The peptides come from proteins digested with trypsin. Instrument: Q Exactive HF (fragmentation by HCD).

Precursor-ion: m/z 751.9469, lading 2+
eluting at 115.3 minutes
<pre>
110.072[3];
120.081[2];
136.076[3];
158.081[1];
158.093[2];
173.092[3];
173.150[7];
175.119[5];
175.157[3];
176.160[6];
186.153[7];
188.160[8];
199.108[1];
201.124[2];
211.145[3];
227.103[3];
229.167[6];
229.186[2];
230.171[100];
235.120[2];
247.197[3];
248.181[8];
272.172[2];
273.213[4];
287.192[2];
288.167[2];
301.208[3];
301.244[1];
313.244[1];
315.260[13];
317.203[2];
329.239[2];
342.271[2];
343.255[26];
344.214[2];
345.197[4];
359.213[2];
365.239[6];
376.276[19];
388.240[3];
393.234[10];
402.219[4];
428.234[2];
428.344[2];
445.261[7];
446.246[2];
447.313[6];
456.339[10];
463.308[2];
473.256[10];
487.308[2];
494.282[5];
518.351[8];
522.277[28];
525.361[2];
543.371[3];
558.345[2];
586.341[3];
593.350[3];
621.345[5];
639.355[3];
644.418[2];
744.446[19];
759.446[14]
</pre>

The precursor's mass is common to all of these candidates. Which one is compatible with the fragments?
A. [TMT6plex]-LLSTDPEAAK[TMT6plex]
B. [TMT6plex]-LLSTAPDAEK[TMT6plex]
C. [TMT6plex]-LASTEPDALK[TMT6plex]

A, sequence [TMT6plex]-LLSTDPEAAK[TMT6plex]. Matched ions (b and y): 9 for A, 5 for B and 2 for C.

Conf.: 0.99
Peaks accounted for: 376.28: y1; 447.31: y2; 518.35: y3; 744.45: y5; 343.26: b1; 456.34: b2; 543.37: b3; 644.42: b4; 759.45: b5; 525.36: b3-H2O; 315.26: a1; 428.34: a2; 230.17: cleaved tag